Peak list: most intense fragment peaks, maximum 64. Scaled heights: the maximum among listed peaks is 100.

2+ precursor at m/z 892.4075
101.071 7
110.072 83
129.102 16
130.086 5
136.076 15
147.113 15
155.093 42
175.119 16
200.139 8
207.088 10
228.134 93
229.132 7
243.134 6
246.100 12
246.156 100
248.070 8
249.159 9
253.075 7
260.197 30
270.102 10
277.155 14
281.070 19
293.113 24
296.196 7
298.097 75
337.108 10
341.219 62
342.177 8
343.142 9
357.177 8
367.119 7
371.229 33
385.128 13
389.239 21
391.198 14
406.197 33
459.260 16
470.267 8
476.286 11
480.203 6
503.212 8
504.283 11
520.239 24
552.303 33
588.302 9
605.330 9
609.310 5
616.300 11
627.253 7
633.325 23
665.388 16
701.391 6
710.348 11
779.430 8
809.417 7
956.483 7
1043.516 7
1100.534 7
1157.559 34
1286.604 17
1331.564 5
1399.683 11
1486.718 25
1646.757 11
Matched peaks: 175.12 y1; 246.16 y2; 710.35 y6; 809.42 y7; 956.48 y8; 1043.52 y9; 1100.53 y10; 1157.56 y11; 1286.60 y12; 1399.68 y13; 1486.72 y14; 1646.76 y15; 298.10 b2; 385.13 b3; 627.25 b5; 229.13 y2-NH3; 367.12 b3-H2O; 480.20 b4-H2O; 270.10 a2; 357.18 int(LEGG); 391.20 int(GSFV); 110.07 immonium H
Proposed peptides: {"HC[Carbamidomethyl]SLEGGSFVTTFDAR": "confident"}
Modifications: carbamidomethylation on C2
Elemental formula: C76H114N22O26S
Monoisotopic mass: 1782.7995 Da
Protein: Mucin-6 (MUC6, Q6W4X9)
Location: 396-411
Organism: Homo sapiens
Neutral mass: 1782.800 Da

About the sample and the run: Sample species: Homo sapiens. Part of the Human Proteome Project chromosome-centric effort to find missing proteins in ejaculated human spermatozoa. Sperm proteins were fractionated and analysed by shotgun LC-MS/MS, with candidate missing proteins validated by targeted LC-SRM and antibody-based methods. Sample conditions: material: ejaculated spermatozoa. Ions fragmented via HCD.